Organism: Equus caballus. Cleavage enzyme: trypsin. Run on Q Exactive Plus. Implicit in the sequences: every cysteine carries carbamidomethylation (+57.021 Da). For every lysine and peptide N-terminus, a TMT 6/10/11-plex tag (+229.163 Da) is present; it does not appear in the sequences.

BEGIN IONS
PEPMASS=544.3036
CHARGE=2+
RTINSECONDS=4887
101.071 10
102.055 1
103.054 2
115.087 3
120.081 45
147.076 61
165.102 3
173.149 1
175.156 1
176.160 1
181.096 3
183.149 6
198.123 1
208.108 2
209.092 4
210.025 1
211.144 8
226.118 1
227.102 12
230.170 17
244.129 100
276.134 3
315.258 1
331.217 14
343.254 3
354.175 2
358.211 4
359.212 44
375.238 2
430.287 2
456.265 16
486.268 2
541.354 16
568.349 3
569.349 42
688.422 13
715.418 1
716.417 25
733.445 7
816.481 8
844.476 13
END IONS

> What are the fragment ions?
147.076: y1 +Q, 244.129: y2 +P, 359.212: b1 +E, 456.265: b2 +P, 569.349: b3 +L, 716.417: b4 +F, 844.476: b5 +Q, 226.118: y2-H2O, 227.102: y2-NH3, 354.175: y3-H2O, 331.217: a1, 541.354: a3, 688.422: a4, 816.481: a5, 183.149: PL-CO internal, 211.144: PL internal, 276.134: FQ internal, 358.211: PLF internal, 486.268: PLFQ internal, 101.071: imm(Q), 102.055: imm(E), 120.081: imm(F), 230.170: cleaved tag

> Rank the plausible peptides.
EPLFQPQ
How sure: 98%